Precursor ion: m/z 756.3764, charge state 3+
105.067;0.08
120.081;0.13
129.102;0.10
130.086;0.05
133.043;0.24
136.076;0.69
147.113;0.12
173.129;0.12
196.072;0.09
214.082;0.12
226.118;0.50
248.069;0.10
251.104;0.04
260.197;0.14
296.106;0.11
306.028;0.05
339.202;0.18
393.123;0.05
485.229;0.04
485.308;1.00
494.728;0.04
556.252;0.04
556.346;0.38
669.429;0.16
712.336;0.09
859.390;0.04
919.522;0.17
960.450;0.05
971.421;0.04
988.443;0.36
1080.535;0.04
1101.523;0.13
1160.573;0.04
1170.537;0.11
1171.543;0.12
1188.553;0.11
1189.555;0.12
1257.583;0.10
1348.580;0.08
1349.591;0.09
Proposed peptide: [Acetyl]-GNDQVRFELSC[Carbamidomethyl]YSLAPQIK
Conf.: probable, 85%
Alternatives: another sequence or form, unlikely, 15%
Theoretical neutral mass: 2266.1052 Da
Mass error: +0.9 ppm
Intensity explained: 90%
Bond coverage: 11 of 18
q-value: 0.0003
Protein match: Argininosuccinate synthase (ASS1, P00966)
Residues the ladder does not order: G1-N2, D3-R6, F7-E8, Y12-S13, P16-Q17
Fragment ions: 120.08 (F immonium); 129.10 (y1-H2O+); 130.09 (y1-NH3+); 133.04 (C(cam) immonium); 136.08 (Y immonium); 147.11 (y1+); 196.07 (b2-H2O+); 214.08 (b2+); 226.12 (int(PQ)); 248.07 (int(SC[Carbamidomethyl])); 251.10 (int(YS)); 260.20 (y2+); 339.20 (int(PQI)); 485.31 (y4+); 494.73 (b8++); 556.35 (y5+); 669.43 (y6+); 712.34 (b6+); 919.52 (y8+); 960.45 (a8+); 971.42 (b8-NH3+); 988.44 (b8+); 1101.52 (b9+); 1160.57 (a10+); 1170.54 (b10-H2O+); 1171.54 (b10-NH3+); 1188.55 (b10+); 1189.56 (b10+ isotope); 1348.58 (b11+); 1349.59 (b11+ isotope)

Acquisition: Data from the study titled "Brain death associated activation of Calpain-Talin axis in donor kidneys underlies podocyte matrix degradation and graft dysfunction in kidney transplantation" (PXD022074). The sample under study is from Homo sapiens. Sample details: run type: fraction series; material: kidney cortex biopsy, pooled; fraction: gel slice 14. Protease for the digest: trypsin. Acquisition instrument: Q Exactive HF.